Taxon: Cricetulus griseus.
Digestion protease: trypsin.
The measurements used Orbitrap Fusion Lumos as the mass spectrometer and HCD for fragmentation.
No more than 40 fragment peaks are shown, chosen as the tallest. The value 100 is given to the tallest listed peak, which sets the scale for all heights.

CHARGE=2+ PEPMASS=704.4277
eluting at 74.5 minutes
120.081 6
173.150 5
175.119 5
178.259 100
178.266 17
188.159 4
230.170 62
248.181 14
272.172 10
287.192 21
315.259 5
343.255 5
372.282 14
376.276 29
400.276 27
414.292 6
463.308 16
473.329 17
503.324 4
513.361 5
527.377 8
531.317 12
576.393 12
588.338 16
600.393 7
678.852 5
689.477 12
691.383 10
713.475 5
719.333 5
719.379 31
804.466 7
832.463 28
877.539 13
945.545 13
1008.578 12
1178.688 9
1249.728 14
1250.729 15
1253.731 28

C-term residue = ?
It is lysine (K).

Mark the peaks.
376.276: y1 +K[TMT6plex]
463.308: y2 +S
576.393: y3 +L
689.477: y4 +L
877.539: y6 +GM
1008.578: y7 +M
287.192: b1 +[TMT6plex]-G
400.276: b2 +I
531.317: b3 +M
588.338: b4 +G
719.379: b5 +M
832.463: b6 +L
945.545: b7 +L
372.282: a2
503.324: a3
691.383: a5
804.466: a6
230.170: tag ion

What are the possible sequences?
[TMT6plex]-GIMGMLLSK[TMT6plex]
Confidence: confident, 99%

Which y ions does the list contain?
y1, y2, y3, y4, y6 and y7.

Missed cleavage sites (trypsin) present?
There are none.